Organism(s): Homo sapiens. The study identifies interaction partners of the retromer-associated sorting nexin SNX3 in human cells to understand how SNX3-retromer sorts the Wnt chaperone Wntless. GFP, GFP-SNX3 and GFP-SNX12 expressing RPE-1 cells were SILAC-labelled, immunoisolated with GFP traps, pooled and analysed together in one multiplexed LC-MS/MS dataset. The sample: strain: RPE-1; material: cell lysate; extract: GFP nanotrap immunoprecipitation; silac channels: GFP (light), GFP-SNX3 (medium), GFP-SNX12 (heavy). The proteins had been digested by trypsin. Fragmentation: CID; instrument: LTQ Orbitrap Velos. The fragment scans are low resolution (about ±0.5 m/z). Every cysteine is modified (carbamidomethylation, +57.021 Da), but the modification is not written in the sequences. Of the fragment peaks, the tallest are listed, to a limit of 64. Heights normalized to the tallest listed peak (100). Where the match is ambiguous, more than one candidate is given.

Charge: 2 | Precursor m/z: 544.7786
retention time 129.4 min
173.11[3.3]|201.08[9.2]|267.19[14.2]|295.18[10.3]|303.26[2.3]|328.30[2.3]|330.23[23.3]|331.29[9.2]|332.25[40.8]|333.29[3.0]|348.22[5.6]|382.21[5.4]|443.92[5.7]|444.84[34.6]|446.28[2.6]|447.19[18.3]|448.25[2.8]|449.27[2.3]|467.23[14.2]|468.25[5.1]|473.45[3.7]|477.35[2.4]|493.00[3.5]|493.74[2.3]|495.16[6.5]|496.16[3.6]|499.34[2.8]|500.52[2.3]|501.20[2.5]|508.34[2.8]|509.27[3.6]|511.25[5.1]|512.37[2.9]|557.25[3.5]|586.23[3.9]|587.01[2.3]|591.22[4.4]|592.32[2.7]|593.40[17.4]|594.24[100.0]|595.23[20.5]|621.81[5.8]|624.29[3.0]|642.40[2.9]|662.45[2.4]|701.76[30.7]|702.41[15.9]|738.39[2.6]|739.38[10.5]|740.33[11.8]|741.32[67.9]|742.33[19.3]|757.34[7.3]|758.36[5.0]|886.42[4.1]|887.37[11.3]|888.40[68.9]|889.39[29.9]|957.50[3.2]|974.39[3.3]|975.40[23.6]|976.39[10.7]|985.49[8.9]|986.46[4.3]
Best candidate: LSFFFDFR(+10.01) [99%]
PTMs: a heavy SILAC label on R8
Calculated monoisotopic mass: 1087.5366 Da
Share of listed intensity explained: 69%
Backbone bonds with an ion: 6 of 7
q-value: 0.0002
Protein: Fatty acid synthase (FASN, P49327)
Protein positions: 144-151
Species: Homo sapiens
Precursor neutral mass: 1087.543 Da
Stretches of unproven order: F7-R8
Matched peaks: 173.11 a2, 201.08 b2, 330.23 b3-H2O, 332.25 y2, 348.22 b3, 444.84 y6 2+, 447.19 y3, 448.25 y3 13C, 467.23 a4, 495.16 b4, 594.24 y4, 595.23 y4 13C, 624.29 b5-H2O, 642.40 b5, 739.38 b6-H2O, 741.32 y5, 742.33 y5 13C, 757.34 b6, 886.42 b7-H2O, 888.40 y6, 889.39 y6 13C, 957.50 y7-H2O, 975.40 y7, 976.39 y7 13C